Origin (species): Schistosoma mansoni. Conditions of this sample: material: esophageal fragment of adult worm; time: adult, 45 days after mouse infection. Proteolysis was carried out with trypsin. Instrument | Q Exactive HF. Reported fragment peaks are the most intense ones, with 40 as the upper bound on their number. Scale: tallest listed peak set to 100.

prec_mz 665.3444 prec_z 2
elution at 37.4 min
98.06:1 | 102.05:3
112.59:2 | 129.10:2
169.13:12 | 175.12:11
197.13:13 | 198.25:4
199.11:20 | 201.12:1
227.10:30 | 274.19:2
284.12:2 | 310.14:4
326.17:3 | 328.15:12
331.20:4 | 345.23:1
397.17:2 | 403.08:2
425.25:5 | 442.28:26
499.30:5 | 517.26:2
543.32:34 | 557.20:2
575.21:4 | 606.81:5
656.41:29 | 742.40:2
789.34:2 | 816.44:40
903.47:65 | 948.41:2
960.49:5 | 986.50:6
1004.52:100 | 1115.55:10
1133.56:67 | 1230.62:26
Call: VPETSC[Carbamidomethyl]ITPAVR
Estimated probability: 0.99
PTMs: carbamidomethylation on C6
Formula: C56H96N16O19S
Calculated mass: 1328.6758 Da
Precursor error: -1.2 ppm
Explained intensity: 93%
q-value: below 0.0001
Protein match: Conserved plasma membrane protein (A0A5K4F9X3)
Protein's organism: Schistosoma mansoni
Neutral mass: 1328.674 Da
Residues whose order the peaks leave open: none
What each peak is: y1 175.12, y2 274.19, y3 345.23, y4 442.28, y5 543.32, y6 656.41, y7 816.44, y8 903.47, y9 1004.52, y10 1133.56, y11 1230.62, b2 197.13, b3 326.17, y4-17 425.25, y9-18 986.50, y10-18 1115.55, y11-18^2 606.81, a2 169.13, int. TP 199.11, int. PE 227.10, int. PET-18 310.14, int. PET 328.15, int. PETSC[Carbamidomethyl] 575.21, immonium E 102.05